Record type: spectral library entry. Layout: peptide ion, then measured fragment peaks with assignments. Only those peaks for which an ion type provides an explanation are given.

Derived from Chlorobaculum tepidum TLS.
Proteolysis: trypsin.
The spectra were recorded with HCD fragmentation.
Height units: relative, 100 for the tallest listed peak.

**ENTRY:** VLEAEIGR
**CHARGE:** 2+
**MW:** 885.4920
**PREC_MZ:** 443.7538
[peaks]
- 183.077   2 (internal-EA-H2O)
- 185.165   69 (a2)
- 201.087   4 (internal-EA)
- 213.160   19 (b2)
- 215.114   5 (y2-NH3)
- 215.139   8 (internal-LE-CO)
- 232.140   9 (y2)
- 243.134   8 (internal-LE)
- 312.118   3 (internal-EAE-H2O)
- 314.171   2 (internal-LEA)
- 328.198   5 (y3-NH3)
- 330.130   8 (internal-EAE)
- 345.224   18 (y3)
- 456.255   3 (y4-H2O)
- 474.268   11 (y4)
- 545.304   47 (y5)
- 656.337   17 (y6-H2O)
- 674.346   100 (y6)
- 787.429   23 (y7)
$$$$
Conf.: near certain

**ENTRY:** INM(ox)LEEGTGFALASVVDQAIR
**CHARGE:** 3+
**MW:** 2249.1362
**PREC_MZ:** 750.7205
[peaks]
- 185.129   27 (internal-AL)
- 228.134   34 (b2)
- 288.203   27 (y2)
- 487.301   27 (y4)
- 602.323   44 (y5)
- 701.393   100 (y6)
- 800.467   29 (y7)
- 887.494   100 (y8)
- 958.530   88 (y9)
- 961.426   34 (b9)
- 1071.611   30 (y10)
- 1179.532   35 (b11)
$$$$
Conf.: near certain

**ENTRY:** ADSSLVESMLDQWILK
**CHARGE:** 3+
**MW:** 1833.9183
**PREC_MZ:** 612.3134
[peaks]
- 185.164   10 (internal-LV-CO)
- 187.071   25 (b2)
- 191.085   9 (internal-SM-CO)
- 201.123   17 (internal-SL)
- 203.066   5 (internal-DS)
- 213.160   8 (internal-LV)
- 219.080   5 (internal-SM)
- 229.118   15 (internal-VE)
- 244.093   24 (internal-DQ)
- 256.093   5 (b3-H2O)
- 260.197   35 (y2)
- 270.145   23 (internal-SSL-H2O)
- 272.176   7 (internal-WI-CO)
- 274.104   9 (b3)
- 288.155   14 (internal-SSL)
- 300.172   5 (internal-WI)
- 315.146   4 (internal-QW)
- 343.124   14 (b4-H2O)
- 357.177   16 (internal-LDQ)
- 373.281   19 (y3)
- 387.223   5 (internal-SSLV)
- 403.183   9 (internal-DSSL)
- 430.172   34 (internal-DQW)
- 446.224   10 (a5)
- 456.209   19 (b5-H2O)
- 474.219   18 (b5)
- 543.256   28 (internal-LDQW)
- 555.277   12 (b6-H2O)
- 559.361   22 (y4)
- 573.288   11 (b6)
- 670.394   15 (y5-NH3)
- 687.419   23 (y5)
- 702.328   6 (b7)
- 771.354   8 (b8-H2O)
- 785.420   8 (y6-NH3)
- 789.362   7 (b8)
- 802.445   100 (y6)
- 915.529   69 (y7)
- 1046.569   21 (y8)
- 1133.601   21 (y9)
- 1244.633   6 (y10-H2O)
- 1245.612   4 (y10-NH3)
- 1262.642   18 (y10)
$$$$
Conf.: near certain